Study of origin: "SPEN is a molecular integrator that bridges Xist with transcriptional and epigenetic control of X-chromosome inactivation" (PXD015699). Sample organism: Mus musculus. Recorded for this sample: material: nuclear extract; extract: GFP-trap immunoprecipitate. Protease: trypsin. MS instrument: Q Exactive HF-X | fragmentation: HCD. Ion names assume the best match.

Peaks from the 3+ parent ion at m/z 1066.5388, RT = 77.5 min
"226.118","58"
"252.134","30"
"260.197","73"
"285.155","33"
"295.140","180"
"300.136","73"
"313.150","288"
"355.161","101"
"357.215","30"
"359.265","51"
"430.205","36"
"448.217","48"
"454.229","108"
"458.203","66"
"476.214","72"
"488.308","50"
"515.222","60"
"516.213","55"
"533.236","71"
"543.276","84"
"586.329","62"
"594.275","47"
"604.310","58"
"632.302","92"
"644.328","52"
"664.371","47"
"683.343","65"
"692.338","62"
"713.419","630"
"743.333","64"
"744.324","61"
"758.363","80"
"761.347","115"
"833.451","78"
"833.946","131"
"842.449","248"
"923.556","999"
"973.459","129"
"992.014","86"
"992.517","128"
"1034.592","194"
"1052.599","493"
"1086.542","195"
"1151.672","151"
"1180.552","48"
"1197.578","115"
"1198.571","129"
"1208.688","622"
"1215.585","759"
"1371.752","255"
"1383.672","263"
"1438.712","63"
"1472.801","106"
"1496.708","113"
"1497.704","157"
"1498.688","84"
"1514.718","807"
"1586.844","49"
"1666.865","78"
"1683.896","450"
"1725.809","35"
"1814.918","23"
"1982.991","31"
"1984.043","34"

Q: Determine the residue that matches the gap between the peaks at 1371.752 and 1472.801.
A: For a gap of 101.049, the match is threonine (T), with residue mass 101.048.

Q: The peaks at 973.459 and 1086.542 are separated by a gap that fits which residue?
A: The spacing comes out at 113.083. That corresponds to leucine or isoleucine (L/I), residue mass 113.084.

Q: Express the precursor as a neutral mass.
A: Result 3196.595 Da; calc: (m/z − 1.00728) × 3.

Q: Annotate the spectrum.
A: y2 260.197, y3 359.265, y4 488.308, y6 713.419, y6^2 357.215, y8 923.556, y9 1052.599, y10 1151.672, y11 1208.688, y12 1371.752, y13 1472.801, y14 1586.844, y15 1683.896, y15^2 842.449, y16 1814.918, y18^2 992.014, b5 543.276, b6 644.328, b7 758.363, b10 973.459, b11 1086.542, b12 1215.585, b14 1383.672, b14^2 692.338, b15 1514.718, b17 1725.809, y9-H2O 1034.592, y15-NH3 1666.865, y15-H2O^2 833.451, y15-NH3^2 833.946, b2-H2O 226.118, b3-H2O 355.161, b12-H2O 1197.578, b14-H2O^2 683.343, b15-H2O 1496.708, int PNT-H2O 295.140, int PAM 300.136, int PNT 313.150, int PQEV 454.229, int PNTY 476.214, int PNTYG 533.236, int PNTYGV 632.302, y18^2 isotope 992.517, b12-H2O isotope 1198.571, b15-H2O isotope 1497.704

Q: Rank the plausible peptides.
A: KDEGLTNGGTLEPAMPNTYGVEPLPQEVLK [confident]

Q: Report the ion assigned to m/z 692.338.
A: The signal at m/z 692.338 corresponds to b14^2, namely the first 14 residues (KDEGLTNGGTLEPA), charge 2+.